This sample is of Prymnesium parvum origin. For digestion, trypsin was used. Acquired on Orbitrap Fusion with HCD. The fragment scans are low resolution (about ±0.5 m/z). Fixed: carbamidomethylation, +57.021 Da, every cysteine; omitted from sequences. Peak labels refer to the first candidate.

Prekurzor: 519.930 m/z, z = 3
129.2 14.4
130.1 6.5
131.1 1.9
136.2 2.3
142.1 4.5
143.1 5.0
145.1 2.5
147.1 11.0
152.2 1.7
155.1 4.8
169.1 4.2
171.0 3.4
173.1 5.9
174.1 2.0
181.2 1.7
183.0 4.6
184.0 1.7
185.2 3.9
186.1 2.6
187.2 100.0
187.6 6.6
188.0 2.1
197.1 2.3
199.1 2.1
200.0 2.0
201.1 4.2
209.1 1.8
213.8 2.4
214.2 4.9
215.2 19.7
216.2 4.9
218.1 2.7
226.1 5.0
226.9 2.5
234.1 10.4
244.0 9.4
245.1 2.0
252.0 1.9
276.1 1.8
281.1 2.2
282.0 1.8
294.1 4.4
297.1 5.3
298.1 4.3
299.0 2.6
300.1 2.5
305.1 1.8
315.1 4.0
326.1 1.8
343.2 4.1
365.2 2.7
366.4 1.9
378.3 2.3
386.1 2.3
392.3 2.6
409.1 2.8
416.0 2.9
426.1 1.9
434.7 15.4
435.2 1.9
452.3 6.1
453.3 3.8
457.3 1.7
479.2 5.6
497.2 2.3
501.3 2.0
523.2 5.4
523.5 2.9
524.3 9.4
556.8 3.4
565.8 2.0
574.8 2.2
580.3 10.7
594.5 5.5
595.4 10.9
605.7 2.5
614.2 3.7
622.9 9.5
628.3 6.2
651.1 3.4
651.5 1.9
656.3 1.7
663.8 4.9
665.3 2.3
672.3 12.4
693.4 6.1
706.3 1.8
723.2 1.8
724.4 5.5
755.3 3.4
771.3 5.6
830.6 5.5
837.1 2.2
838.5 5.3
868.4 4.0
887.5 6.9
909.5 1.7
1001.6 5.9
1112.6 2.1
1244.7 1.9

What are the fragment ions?
- 147.1: y1
- 234.1: y2
- 392.3: y4
- 479.2: y5
- 580.3: y6
- 693.4: y7
- 830.6: y8
- 887.5: y9
- 1001.6: y10
- 501.3: y10^2+
- 622.9: y12^2+
- 672.3: y13^2+
- 215.2: b2
- 129.2: y1-H2O
- 187.2: a2

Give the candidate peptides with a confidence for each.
{"TIVNENGHLTSSASK": "99%"}

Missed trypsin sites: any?
No site was missed.